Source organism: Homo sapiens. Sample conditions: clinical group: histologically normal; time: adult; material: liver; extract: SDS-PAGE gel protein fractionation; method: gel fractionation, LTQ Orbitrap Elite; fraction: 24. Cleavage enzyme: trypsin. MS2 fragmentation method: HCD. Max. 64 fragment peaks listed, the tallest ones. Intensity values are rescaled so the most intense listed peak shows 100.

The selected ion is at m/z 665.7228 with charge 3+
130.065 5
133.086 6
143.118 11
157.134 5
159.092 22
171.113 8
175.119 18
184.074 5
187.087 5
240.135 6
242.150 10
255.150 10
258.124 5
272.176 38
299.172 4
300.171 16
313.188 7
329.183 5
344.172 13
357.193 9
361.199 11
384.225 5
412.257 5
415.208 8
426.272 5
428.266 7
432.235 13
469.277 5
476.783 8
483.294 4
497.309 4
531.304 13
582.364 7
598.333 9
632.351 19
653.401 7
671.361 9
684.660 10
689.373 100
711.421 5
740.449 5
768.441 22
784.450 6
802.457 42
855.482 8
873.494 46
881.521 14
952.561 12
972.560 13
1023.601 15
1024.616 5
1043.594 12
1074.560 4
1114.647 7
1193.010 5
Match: WLGVAALGLAAVALGTVAWR (confidence 99%)
Modifications: none | Precursor mass error: +0.0 ppm | Species: Homo sapiens | Observed mass: 1994.147 Da | Order not fixed by the main ion series: W1-L2, V4-A6
Interpreted peaks:
internal LG-CO: 143.118
imm. W: 159.092
internal LG: 171.113
y1: 175.119
internal VAA: 242.150
internal AW: 258.124
a2: 272.176
internal GVAA: 299.172
b2: 300.171
internal AALG: 313.188
internal GTVA: 329.183
y2-NH3: 344.172
b3: 357.193
y2: 361.199
y3-NH3: 415.208
y3: 432.235
y4: 531.304
b6: 598.333
y5: 632.351
y6-H2O: 671.361
y6: 689.373
b7: 711.421
a8: 740.449
b8: 768.441
y7-H2O: 784.450
y7: 802.457
y8-H2O: 855.482
y8: 873.494
b9: 881.521
b10: 952.561
y9: 972.560
b11: 1023.601
y10: 1043.594
y11: 1114.647